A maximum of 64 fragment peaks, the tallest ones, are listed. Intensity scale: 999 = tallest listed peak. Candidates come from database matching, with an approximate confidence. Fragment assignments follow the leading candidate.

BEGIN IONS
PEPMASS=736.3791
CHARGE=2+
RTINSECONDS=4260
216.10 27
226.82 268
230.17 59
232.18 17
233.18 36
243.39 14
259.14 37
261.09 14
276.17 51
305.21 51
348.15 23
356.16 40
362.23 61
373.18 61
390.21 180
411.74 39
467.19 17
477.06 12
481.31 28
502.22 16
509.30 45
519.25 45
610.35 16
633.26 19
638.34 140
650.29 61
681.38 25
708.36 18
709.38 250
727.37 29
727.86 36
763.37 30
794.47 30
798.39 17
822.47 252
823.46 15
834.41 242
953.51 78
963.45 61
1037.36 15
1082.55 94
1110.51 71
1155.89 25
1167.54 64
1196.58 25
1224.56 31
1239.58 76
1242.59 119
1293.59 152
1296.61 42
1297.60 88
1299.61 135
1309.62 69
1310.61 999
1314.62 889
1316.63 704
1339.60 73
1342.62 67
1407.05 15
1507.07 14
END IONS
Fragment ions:
y2	276.17
y3	390.21
y4	519.25
y5	650.29
y6	763.37
y7	834.41
y8	963.45
b1	362.23
b2	509.30
b3	638.34
b4	709.38
b5	822.47
b6	953.51
b7	1082.55
b8	1196.58
y2-NH3	259.14
y3-NH3	373.18
y4-NH3	502.22
y5-NH3	633.26
a2	481.31
a3	610.35
a4	681.38
a5	794.47
parent-H2O^2+	727.37
parent-NH3^2+	727.86
int FEA	348.15
intact tag	305.21
Sequence: (tmtpro)-GFEALMENTR
Reliability: secure
Elemental formula: C57[13C]7H103N15[15N]2O20S
Calculated mass: 1470.7462 Da
Mass error: -1.7 ppm
Matched intensity: 32%
Cleavages seen: 8 of 9
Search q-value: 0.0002
Source protein: Acriflavin resistance protein (acrD, Q6MP63)
Residues: 508-517
Observed mass: 1470.744 Da

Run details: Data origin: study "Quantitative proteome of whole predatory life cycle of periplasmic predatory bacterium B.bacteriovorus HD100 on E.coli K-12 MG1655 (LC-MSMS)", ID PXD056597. The origin of the sample is Bdellovibrio bacteriovorus HD100. Proteolytic enzyme: trypsin. Mass spectrometer used: Orbitrap Fusion Lumos.